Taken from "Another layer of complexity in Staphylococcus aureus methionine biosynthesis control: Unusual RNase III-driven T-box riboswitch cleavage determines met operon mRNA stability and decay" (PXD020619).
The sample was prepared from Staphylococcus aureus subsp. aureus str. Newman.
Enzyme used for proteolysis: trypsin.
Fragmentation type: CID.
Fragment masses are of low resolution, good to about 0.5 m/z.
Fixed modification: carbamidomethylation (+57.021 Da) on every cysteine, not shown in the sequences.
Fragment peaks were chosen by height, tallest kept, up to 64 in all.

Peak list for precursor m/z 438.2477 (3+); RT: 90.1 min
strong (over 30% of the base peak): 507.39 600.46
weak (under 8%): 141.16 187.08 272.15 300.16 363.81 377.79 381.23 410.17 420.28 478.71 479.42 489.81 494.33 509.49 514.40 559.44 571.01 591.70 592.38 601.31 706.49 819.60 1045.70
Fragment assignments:
y4	559.44
y5	706.49
y6	819.60
y6++	410.17
y7++	478.71
y8++	507.39
y9++	600.46
b2	300.16
b4	494.33
b8	1045.70
a2	272.15
Likeliest peptide: IWGHLFQYIK[+8.0142]
Match confidence: very high, 99%
Alternative assignments: none
PTMs: a heavy SILAC label on K10; Chemical formula: C60[13C]6H93N13[15N]2O13; Calculated monoisotopic mass: 1311.7219 Da; Error: -0.5 ppm; Bond coverage: 7 of 9; Residues whose order the peaks leave open: Q7-Y8, I9-K10